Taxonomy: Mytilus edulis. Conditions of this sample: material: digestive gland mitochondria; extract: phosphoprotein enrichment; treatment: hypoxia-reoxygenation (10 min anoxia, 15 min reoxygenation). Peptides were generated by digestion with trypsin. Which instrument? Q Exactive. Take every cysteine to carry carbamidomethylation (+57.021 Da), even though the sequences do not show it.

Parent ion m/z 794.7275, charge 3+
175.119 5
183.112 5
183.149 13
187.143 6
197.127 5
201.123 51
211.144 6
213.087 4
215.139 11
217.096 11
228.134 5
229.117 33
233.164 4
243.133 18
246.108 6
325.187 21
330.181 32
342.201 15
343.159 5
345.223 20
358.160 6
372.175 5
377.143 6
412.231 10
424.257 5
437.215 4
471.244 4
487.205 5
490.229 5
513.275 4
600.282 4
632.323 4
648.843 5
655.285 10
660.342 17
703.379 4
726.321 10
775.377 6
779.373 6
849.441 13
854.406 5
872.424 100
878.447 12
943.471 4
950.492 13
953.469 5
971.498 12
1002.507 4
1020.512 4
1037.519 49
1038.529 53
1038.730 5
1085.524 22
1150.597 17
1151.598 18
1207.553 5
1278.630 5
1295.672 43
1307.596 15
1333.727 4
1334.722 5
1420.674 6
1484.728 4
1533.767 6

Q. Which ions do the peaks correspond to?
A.
- 412.231: y4
- 513.275: y5
- 660.342: y6
- 775.377: y7
- 872.424: y8
- 971.498: y9
- 1085.524: y10
- 1295.672: y12
- 229.117: b2
- 342.201: b3
- 471.244: b4
- 600.282: b5
- 854.406: y8-H2O
- 953.469: y9-H2O
- 1278.630: y12-NH3
- 201.123: a2
- 183.149: internal PI-CO
- 197.127: internal VP
- 211.144: internal PI
- 213.087: internal PD
- 215.139: internal LE-CO
- 228.134: internal IN
- 243.133: internal LE
- 325.187: internal PIN
- 358.160: internal EEV
- 372.175: internal LEE
- 424.257: internal PINV
- 487.205: internal EEVE
- 655.285: internal PDFTGH

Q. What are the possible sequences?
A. DILEEVEASTPINVPDFTGHAK
Match probability: 90%

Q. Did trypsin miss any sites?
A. Zero.